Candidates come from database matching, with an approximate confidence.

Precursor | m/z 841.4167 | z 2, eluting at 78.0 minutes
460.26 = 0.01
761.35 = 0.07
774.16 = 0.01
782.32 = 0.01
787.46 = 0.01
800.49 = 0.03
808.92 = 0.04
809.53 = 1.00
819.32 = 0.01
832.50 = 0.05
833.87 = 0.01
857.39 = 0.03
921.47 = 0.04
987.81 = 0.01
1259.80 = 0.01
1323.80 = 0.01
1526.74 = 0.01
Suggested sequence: [+229.1629]-ESLSDM[+15.9949]ANELTAR (confidence 90%)
Mass error: -0.2 ppm | Bond coverage: 2 of 12 | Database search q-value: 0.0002 | Source protein: E3 ubiquitin-protein ligase HERC2 (PAPYR_6903, A0ABQ8UH86) | Observed mass: 1680.819 Da
Ions assigned:
y4 460.26
b5 761.35
prec-H2O++ 832.50
y8 921.47

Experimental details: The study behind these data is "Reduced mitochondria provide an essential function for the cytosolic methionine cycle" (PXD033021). Organism of origin: Paratrimastix pyriformis. Sample details: material: cells; tmt channels: differential centrifugation subcellular fractions (LOPIT). Enzyme: trypsin. The instrument was Orbitrap Fusion, and the fragmentation method was CID. Expect fragment mass errors of up to 0.5 m/z.